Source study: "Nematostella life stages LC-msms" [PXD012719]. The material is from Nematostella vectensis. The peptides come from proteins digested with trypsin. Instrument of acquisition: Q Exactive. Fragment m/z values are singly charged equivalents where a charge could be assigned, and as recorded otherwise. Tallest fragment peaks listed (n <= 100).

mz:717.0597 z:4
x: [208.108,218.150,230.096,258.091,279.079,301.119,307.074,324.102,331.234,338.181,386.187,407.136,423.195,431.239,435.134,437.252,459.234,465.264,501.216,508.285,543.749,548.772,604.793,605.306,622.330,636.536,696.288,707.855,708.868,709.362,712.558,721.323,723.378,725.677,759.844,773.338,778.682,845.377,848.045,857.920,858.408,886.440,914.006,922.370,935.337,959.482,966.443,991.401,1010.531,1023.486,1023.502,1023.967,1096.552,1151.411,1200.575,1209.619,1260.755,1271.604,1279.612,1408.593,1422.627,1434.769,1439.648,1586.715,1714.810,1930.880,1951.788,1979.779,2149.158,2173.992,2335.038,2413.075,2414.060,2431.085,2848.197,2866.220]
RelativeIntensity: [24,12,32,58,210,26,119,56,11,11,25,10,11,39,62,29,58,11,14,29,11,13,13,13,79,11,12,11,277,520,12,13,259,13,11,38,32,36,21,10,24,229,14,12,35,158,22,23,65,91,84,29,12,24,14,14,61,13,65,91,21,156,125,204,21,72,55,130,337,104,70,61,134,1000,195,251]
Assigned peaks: y(2) +YR at 338.181; y(3) +V at 437.252; y(4) +A at 508.285; y(5) +N at 622.330; y(6) +T at 723.378; y(7) +Y at 886.440; y(8) +H at 1023.502; y(10)(2+) +GQ at 604.793; y(11) +A at 1279.612; y(12) +C[Carbamidomethyl] at 1439.648; y(13) +F at 1586.715; y(14) +K at 1714.810; y(16) +SE at 1930.880; y(18) +KD at 2173.992; y(19)(3+) +C[Carbamidomethyl] at 778.682; y(20) +P at 2431.085; b(2) +C[Pyro-carbamidomethyl]Y at 307.074; b(3) +Q at 435.134; b(7) at 935.337; b(9) +SE at 1151.411; b(16) at 1979.779; y(5)-NH3 at 605.306; y(12)-NH3 at 1422.627; y(20)-H2O at 2413.075; y(20)-NH3 at 2414.060; a(2) at 279.079; a(3) at 407.136; a(16) at 1951.788; p-H2O(4+) at 712.558; int(PC[Carbamidomethyl]-CO) at 230.096; int(PC[Carbamidomethyl]) at 258.091; int(PC[Carbamidomethyl]K) at 386.187; int(PC[Carbamidomethyl]KD) at 501.216
Candidate peptides:
- C[Pyro-carbamidomethyl]YQPC[Carbamidomethyl]KDSEKFC[Carbamidomethyl]AGQHYTNAVYR [likely, 75%]